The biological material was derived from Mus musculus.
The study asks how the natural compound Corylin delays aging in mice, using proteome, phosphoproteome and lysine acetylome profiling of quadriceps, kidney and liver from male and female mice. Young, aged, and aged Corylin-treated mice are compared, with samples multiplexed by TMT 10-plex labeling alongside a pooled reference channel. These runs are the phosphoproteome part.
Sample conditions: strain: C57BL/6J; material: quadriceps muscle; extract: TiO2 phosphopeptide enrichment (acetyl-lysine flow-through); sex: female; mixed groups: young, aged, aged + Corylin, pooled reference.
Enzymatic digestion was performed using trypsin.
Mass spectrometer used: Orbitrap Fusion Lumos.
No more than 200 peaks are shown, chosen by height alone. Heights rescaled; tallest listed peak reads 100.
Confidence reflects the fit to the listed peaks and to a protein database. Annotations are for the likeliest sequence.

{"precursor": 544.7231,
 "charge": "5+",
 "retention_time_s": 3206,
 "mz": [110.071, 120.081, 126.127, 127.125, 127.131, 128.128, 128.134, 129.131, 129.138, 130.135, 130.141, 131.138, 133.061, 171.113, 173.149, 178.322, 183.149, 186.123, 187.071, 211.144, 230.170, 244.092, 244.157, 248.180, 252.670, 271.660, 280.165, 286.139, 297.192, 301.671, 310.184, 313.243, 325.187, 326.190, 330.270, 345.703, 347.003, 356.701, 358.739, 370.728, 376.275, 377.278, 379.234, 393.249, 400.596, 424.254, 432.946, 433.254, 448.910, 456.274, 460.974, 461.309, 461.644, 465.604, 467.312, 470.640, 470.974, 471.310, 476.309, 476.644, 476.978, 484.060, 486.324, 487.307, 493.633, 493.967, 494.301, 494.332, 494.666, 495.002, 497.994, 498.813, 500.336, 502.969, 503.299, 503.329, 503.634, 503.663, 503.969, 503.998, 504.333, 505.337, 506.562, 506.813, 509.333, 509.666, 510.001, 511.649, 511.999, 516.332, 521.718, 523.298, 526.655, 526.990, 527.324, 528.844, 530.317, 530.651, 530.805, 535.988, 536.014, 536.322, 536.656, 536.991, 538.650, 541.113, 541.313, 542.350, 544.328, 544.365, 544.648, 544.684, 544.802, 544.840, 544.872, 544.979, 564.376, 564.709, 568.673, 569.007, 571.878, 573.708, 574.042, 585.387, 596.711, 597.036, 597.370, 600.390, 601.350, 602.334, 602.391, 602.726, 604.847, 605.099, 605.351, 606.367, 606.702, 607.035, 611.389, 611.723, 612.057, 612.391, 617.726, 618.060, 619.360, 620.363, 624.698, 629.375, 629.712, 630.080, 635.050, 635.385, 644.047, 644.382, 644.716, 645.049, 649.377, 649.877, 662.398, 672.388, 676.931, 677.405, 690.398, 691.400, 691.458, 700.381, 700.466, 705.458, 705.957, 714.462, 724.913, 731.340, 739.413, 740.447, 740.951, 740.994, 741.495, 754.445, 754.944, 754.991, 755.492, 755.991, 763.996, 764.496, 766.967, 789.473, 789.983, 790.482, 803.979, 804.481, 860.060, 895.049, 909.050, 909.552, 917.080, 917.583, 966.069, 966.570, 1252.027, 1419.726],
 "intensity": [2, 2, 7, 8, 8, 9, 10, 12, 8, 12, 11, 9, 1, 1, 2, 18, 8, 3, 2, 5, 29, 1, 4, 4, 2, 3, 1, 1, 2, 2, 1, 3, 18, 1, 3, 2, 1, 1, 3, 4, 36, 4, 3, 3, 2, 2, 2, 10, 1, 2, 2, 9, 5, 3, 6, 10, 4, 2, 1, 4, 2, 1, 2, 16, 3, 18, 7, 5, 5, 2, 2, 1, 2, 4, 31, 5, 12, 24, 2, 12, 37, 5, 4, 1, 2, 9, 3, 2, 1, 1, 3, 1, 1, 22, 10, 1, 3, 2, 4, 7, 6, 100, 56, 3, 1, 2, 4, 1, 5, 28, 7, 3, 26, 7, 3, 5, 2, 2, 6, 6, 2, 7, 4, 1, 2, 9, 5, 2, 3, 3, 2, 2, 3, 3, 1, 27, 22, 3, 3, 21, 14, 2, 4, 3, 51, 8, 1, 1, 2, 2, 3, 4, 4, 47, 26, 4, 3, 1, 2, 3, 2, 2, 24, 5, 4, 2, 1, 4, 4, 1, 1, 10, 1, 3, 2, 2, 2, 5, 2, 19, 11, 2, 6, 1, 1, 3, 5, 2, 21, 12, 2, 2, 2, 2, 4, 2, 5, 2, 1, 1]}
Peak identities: {"376.28": "y1 +K[TMT6plex]", "504.33": "y2 +Q", "252.67": "y2^2", "619.36": "y3 +D", "310.18": "y3^2", "690.40": "y4 +A", "345.70": "y4^2", "789.47": "y5 +V", "740.45": "y12^2", "358.74": "b2^2 +[TMT6plex]-K[TMT6plex]E", "649.38": "b5^2 +S[Phospho]K[TMT6plex]G", "433.25": "b5^3", "465.60": "b6^3 +P", "754.45": "b7^2 +I", "503.30": "b7^3", "803.98": "b8^2 +V", "536.32": "b8^3", "568.67": "b9^3 +P", "909.05": "b10^2 +L", "606.37": "b10^3", "966.07": "b11^2 +N", "644.38": "b11^3", "677.41": "b12^3 +V", "486.32": "y2-H2O", "487.31": "y2-NH3", "244.16": "y2-NH3^2", "601.35": "y3-H2O", "602.33": "y3-NH3", "301.67": "y3-NH3^2", "672.39": "y4-H2O", "393.25": "b3-H3PO4^2", "571.88": "b4-H3PO4^2", "600.39": "b5-H3PO4^2", "705.46": "b7-H3PO4^2", "754.99": "b8-H3PO4^2", "860.06": "b10-H3PO4^2", "917.08": "b11-H3PO4^2", "541.31": "precursor-NH3^5", "171.11": "internal VA", "183.15": "internal PI-CO", "187.07": "internal AD", "211.14": "internal PI", "244.09": "internal DQ", "286.14": "internal VAD", "325.19": "internal PLN", "424.25": "internal VPLN", "230.17": "whole tag", "126.13": "reporter ion", "127.13": "reporter ion", "127.13": "reporter ion", "128.13": "reporter ion", "128.13": "reporter ion", "129.13": "reporter ion", "129.14": "reporter ion", "130.14": "reporter ion", "130.14": "reporter ion", "131.14": "reporter ion", "326.19": "internal PLN M+1", "377.28": "y1 M+1", "503.63": "b7^3 M+1", "503.97": "b7^3 M+2", "505.34": "y2 M+1", "536.66": "b8^3 M+1", "536.99": "b8^3 M+2", "569.01": "b9^3 M+1", "606.70": "b10^3 M+1", "607.04": "b10^3 M+2", "620.36": "y3 M+1", "644.72": "b11^3 M+1", "645.05": "b11^3 M+2", "649.88": "b5^2 M+1", "691.40": "y4 M+1", "705.96": "b7-H3PO4^2 M+1", "740.95": "y12^2 M+1", "754.94": "b7^2 M+1", "755.49": "b8-H3PO4^2 M+1", "755.99": "b8-H3PO4^2 M+2", "790.48": "y5 M+1", "804.48": "b8^2 M+1", "909.55": "b10^2 M+1", "917.58": "b11-H3PO4^2 M+1", "966.57": "b11^2 M+1"}
Shortlist:
#1 [TMT6plex]-K[TMT6plex]ES[Phospho]K[TMT6plex]GPIVPLNVADQK[TMT6plex], probability 99%
Molecular formula: C108[13C]16H212N25[15N]4O35P | Error: -2.4 ppm | Matched intensity: 62% | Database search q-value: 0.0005 | Protein: Solute carrier family 12 member 2 (Slc12a2, P55012) | Taxon: Mus musculus | Precursor neutral mass: 2718.579 Da